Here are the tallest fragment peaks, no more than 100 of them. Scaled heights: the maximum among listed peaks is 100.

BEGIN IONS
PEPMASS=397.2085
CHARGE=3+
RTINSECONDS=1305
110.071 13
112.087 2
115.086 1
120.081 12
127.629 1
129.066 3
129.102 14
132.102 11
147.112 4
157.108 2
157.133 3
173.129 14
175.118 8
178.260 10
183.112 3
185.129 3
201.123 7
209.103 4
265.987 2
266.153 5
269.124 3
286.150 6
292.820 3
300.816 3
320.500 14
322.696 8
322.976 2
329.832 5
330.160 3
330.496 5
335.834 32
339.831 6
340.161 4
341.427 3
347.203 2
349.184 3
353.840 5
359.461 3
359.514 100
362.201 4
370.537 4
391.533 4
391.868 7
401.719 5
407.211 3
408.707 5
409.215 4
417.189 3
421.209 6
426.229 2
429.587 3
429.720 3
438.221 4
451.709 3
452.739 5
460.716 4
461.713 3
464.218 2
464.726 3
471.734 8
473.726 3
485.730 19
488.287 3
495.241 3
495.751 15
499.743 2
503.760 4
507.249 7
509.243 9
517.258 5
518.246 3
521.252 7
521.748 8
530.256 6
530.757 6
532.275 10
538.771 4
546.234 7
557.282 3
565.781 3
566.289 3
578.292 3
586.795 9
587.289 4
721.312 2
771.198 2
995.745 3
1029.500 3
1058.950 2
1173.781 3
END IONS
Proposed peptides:
#1 REMERREAL (99%)
Mods: none | Molecular formula: C47H84N18O16S | Protein: Coiled-coil domain-containing protein 6 (CCDC6, Q16204) | Protein positions: 310-318 | Protein's organism: Homo sapiens | Observed mass: 1188.604 Da
Peak labels: 132.102 -> y1+, 488.287 -> y4+, 322.696 -> y5++, 452.739 -> y7++, 517.258 -> y8++, 286.150 -> b2+, 417.189 -> b3+, 209.103 -> b3++, 546.234 -> b4+, 429.720 -> b6++, 185.129 -> y2-H2O+, 269.124 -> b2-NH3+, 421.209 -> b6-NH3++, 485.730 -> b7-NH3++, 521.252 -> b8-NH3++, 391.533 -> precursor-NH3+++, 112.087 -> immonium R-NH3

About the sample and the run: Sample organism: Homo sapiens. Sample conditions: clinical group: acute myeloid leukemia; extract: HLA-bound peptides (immunoprecipitation). There was no protease digestion in this experiment. Precursors were fragmented using HCD.